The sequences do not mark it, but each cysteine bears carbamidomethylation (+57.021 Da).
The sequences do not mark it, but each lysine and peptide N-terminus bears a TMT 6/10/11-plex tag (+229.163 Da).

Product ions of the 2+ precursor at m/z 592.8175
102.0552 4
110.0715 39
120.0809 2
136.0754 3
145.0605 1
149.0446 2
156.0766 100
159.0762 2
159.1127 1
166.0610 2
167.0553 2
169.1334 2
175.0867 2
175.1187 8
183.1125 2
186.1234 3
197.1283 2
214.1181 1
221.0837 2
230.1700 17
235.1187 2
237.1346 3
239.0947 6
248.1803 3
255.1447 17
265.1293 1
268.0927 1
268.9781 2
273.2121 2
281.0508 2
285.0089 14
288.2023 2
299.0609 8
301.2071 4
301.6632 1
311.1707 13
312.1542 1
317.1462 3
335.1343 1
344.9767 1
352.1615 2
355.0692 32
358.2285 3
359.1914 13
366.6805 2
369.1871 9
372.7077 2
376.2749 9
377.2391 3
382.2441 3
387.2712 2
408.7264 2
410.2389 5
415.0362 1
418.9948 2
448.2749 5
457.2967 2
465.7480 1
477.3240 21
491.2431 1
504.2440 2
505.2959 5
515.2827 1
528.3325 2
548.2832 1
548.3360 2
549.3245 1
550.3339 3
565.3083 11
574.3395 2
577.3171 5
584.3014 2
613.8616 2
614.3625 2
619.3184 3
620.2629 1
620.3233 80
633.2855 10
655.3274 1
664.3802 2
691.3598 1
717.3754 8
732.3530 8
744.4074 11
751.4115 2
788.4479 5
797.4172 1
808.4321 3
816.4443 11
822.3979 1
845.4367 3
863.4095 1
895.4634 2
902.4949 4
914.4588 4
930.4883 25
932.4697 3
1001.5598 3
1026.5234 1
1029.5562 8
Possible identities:
#1 AGFDPVNVH [0.99]
Theoretical neutral mass: 1183.6189 Da
Precursor error: +1.3 ppm
Neutral mass: 1183.620 Da
Order not fixed by the main ion series: none
Peak identities:
y1	156.08
y2	255.14
y3	369.19
y5	565.31
b1	301.21
b2	358.23
b3	505.30
b4	620.32
b5	717.38
b6	816.44
b7	930.49
b8	1029.56
y2-H2O	237.13
y3-NH3	352.16
y5-NH3	548.28
a1	273.21
a6	788.45
a7	902.49
a8	1001.56
parent-NH3++	584.30
int(PV-CO)	169.13
int(VN-CO)	186.12
int(PV)	197.13
int(VN)	214.12
int(PVN)	311.17
int(DPV)	312.15
int(PVNV)	410.24
Imm-H	110.07
Imm-F	120.08
tag ion	230.17

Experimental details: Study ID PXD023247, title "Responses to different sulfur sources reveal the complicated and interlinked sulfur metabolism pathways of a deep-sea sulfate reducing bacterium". The sample material stems from Oceanidesulfovibrio marinus. Experimental condition: run type: fraction series; strain: CS1; material: cells. Digestion enzyme: trypsin. Which instrument and fragmentation? Q Exactive Plus and HCD.